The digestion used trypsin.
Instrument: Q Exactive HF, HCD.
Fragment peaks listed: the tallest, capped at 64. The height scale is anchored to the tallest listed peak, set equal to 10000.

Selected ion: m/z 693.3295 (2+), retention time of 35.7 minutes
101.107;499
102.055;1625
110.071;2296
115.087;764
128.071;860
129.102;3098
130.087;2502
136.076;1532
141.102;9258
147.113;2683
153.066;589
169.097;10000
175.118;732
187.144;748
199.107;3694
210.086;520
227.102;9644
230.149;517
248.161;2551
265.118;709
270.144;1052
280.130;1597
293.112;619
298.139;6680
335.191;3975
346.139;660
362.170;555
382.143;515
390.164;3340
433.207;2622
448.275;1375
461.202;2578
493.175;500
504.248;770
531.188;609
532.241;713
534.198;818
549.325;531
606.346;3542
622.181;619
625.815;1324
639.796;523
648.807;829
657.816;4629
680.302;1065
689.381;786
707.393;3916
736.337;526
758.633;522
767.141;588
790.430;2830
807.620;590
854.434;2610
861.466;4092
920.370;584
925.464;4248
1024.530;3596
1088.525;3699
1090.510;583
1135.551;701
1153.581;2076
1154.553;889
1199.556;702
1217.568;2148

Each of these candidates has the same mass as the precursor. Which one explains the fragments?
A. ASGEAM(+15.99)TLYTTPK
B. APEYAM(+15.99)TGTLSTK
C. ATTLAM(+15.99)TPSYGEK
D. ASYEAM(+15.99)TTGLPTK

B, that is, APEYAM(+15.99)TGTLSTK.

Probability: 0.90
What each peak is: [(101.107, "imm K"), (102.055, "imm E"), (129.102, "y(1)-H2O"), (130.087, "y(1)-NH3"), (136.076, "imm Y"), (141.102, "a(2)"), (147.113, "y(1)"), (169.097, "b(2)"), (199.107, "int. PE-CO"), (227.102, "int. PE"), (230.149, "y(2)-H2O"), (248.161, "y(2)"), (265.118, "int. EY-CO"), (270.144, "a(3)"), (280.130, "b(3)-H2O"), (293.112, "int. EY"), (298.139, "b(3)"), (335.191, "y(3)"), (382.143, "int. YAM(+15.99)"), (390.164, "int. PEY"), (433.207, "a(4)"), (448.275, "y(4)"), (461.202, "b(4)"), (504.248, "a(5)"), (532.241, "b(5)"), (549.325, "y(5)"), (606.346, "y(6)"), (625.815, "y(12)-CH4SO++"), (648.807, "y(12)-H2O++"), (657.816, "y(12)++"), (689.381, "y(7)-H2O"), (707.393, "y(7)"), (790.430, "y(8)-CH4SO"), (854.434, "y(8)"), (861.466, "y(9)-CH4SO"), (920.370, "b(9)-H2O"), (925.464, "y(9)"), (1024.530, "y(10)-CH4SO"), (1088.525, "y(10)"), (1199.556, "y(11)-H2O"), (1217.568, "y(11)")]